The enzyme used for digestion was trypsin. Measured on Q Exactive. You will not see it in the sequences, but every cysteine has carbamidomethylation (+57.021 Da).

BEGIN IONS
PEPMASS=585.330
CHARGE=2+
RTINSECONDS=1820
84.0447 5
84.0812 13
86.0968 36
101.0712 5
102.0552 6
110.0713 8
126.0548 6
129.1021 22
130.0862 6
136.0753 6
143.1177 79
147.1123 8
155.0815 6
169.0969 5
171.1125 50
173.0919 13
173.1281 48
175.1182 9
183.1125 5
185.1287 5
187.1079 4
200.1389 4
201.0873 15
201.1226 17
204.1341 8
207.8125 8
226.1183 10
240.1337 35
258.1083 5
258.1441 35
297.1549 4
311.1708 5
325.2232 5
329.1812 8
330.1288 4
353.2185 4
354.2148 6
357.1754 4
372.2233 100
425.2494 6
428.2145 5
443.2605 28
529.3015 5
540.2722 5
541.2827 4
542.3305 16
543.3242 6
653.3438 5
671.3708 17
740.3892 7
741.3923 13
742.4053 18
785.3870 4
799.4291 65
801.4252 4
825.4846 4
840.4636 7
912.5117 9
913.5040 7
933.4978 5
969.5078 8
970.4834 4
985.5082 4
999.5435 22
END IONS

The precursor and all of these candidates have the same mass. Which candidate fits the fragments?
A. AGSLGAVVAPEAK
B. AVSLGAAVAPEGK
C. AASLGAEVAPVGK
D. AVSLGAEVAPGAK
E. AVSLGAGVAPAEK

AVSLGAEVAPGAK (D).

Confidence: 99%
What each peak is:
372.2233 → y4
143.1177 → a2
799.4291 → y9
171.1125 → b2
86.0968 → immonium L/I
258.1441 → b3
240.1337 → b3-H2O
443.2605 → y5
999.5435 → y11
129.1021 → y1-H2O
742.4053 → y8
671.3708 → y7
201.1226 → y2-NH3
542.3305 → y6
201.0873 → internal AE
173.0919 → internal AE-CO
84.0812 → immonium K-NH3
226.1183 → internal APG
912.5117 → y10
147.1123 → y1
329.1812 → internal SLGA
155.0815 → internal PG
354.2148 → y4-H2O
102.0552 → immonium E
130.0862 → y1-NH3
169.0969 → internal AP
84.0447 → immonium E-H2O
258.1083 → internal GAE
353.2185 → b4-H2O
357.1754 → internal GAEV
200.1389 → y2-H2O
187.1079 → internal VS
297.1549 → internal APGA